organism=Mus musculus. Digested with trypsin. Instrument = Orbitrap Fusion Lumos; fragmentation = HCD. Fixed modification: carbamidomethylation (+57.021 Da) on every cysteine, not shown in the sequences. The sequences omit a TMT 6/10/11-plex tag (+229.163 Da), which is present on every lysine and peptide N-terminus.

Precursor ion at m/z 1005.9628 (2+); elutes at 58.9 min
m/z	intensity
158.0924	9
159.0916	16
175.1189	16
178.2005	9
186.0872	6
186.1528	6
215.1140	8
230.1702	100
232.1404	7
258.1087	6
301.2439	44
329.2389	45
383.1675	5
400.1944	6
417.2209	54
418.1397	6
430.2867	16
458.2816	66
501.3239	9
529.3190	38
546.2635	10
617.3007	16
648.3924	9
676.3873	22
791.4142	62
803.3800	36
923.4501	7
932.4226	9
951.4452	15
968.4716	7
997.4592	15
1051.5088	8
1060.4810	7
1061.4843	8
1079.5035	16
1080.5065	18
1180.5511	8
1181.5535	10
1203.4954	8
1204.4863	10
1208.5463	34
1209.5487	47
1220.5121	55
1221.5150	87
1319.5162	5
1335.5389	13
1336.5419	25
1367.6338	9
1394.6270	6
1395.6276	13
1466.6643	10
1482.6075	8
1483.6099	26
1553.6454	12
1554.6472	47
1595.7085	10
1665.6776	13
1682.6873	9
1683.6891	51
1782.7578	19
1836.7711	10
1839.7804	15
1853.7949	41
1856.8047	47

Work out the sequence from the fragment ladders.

Precursor m/z = 1005.9628, charge = 2+, neutral mass = 2009.911 Da.

Start at 19.018 (water plus a proton) and follow the y series from the C-terminus:
y1 175.1189: +156.1011 = R
y2 232.1404: +57.0215 = G
y4 417.2209: +185.0805 = a gap (could be A + N, or G + Q, in either order)
y5 546.2635: +129.0426 = E
y6 617.3007: +71.0372 = A
y7 803.3800: +186.0793 = W
y8 932.4226: +129.0426 = E
y9 1060.4810: +128.0584 = Q
y10 1220.5121: +160.0311 = C(+57.02)
y11 1335.5389: +115.0268 = D
y12 1482.6075: +147.0686 = F
y13 1553.6454: +71.0379 = A
y14 1682.6873: +129.0419 = E
Whole peptide (MH+) minus the last y ion: 328.23 = V with the terminal +229.16

With a proton (1.007) as the starting point, the b ladder from the N-terminus reads:
b1 329.2389: +328.2316 = V with the terminal +229.16
b2 458.2816: +129.0427 = E
b3 529.3190: +71.0374 = A
b4 676.3873: +147.0683 = F
b5 791.4142: +115.0269 = D
b6 951.4452: +160.0310 = C(+57.02)
b7 1079.5035: +128.0583 = Q
b8 1208.5463: +129.0428 = E
b9 1394.6270: +186.0807 = W

Result: VEAFDCQEWAE(185.0805 Da)GR, incomplete where a mass is shown.

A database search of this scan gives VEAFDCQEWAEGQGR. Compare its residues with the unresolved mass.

- GQ: calculated 185.080, observed 185.0805
Peptide mass: 2009.910 Da (calculated).

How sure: confident
Ions assigned:
mz,ion
175.1189,y(1)
232.1404,y(2)
417.2209,y(4)
546.2635,y(5)
617.3007,y(6)
803.3800,y(7)
932.4226,y(8)
1060.4810,y(9)
1220.5121,y(10)
1335.5389,y(11)
1482.6075,y(12)
1553.6454,y(13)
1682.6873,y(14)
329.2389,b(1)
458.2816,b(2)
529.3190,b(3)
676.3873,b(4)
791.4142,b(5)
951.4452,b(6)
1079.5035,b(7)
1208.5463,b(8)
1394.6270,b(9)
158.0924,y(1)-NH3
215.1140,y(2)-NH3
400.1944,y(4)-NH3
1203.4954,y(10)-NH3
1061.4843,b(7)-H2O
301.2439,a(1)
430.2867,a(2)
501.3239,a(3)
648.3924,a(4)
923.4501,a(6)
1051.5088,a(7)
1180.5511,a(8)
997.4592,precursor-NH3++
186.0872,int. GQ
258.1087,int. QE
418.1397,int. CQE
159.0916,imm. W
230.1702,whole tag
1080.5065,b(7) 13C
1181.5535,a(8) 13C
1209.5487,b(8) 13C